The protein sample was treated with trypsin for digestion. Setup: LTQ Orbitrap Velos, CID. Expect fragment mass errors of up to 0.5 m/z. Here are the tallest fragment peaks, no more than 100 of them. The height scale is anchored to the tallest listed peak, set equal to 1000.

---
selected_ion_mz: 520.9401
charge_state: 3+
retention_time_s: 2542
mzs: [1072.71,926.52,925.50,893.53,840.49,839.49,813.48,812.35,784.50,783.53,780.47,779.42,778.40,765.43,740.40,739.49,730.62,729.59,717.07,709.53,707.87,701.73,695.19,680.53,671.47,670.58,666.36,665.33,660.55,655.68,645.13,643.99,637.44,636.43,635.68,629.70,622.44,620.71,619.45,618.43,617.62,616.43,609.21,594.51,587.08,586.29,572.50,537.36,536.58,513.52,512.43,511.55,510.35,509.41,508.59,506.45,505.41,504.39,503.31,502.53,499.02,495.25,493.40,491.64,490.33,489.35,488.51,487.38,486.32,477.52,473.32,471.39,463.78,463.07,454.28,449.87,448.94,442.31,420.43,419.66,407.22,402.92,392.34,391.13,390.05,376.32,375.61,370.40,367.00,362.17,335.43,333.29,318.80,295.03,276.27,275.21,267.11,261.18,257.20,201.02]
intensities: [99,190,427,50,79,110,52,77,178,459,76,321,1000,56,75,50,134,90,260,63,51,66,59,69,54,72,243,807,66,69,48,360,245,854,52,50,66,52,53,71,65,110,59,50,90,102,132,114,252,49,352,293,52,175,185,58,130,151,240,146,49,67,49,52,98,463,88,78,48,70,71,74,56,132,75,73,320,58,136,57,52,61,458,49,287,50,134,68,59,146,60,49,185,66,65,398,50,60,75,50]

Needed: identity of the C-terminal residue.
K, lysine.

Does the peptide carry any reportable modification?
No modifications to list.

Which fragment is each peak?
y2-H2O = 257.20, y2 = 275.21, y5++ = 318.80, b6++ = 390.05, y6++ = 392.34, b3 = 407.22, y7++ = 448.94, y4 = 489.35, y4 isotope = 490.33, b9++ = 586.29, y5-H2O = 618.43, y5 = 636.43, y5 isotope = 637.44, b10++ = 643.99, b5 = 665.33, b5 isotope = 666.36, b11++ = 707.87, b6 = 778.40, b6 isotope = 779.42, y6 = 783.53, y6 isotope = 784.50, b7 = 925.50, b7 isotope = 926.52

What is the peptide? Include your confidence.
SRYEEIFFVDKK
How sure: 0.99

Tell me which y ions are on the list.
y2, y4, y5, y6 and y7.

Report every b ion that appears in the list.
b3, b5, b6, b7, b9, b10 and b11.

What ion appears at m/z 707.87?
Identity of m/z 707.87: b11++ - the first 11 residues (SRYEEIFFVDK), charge 2+.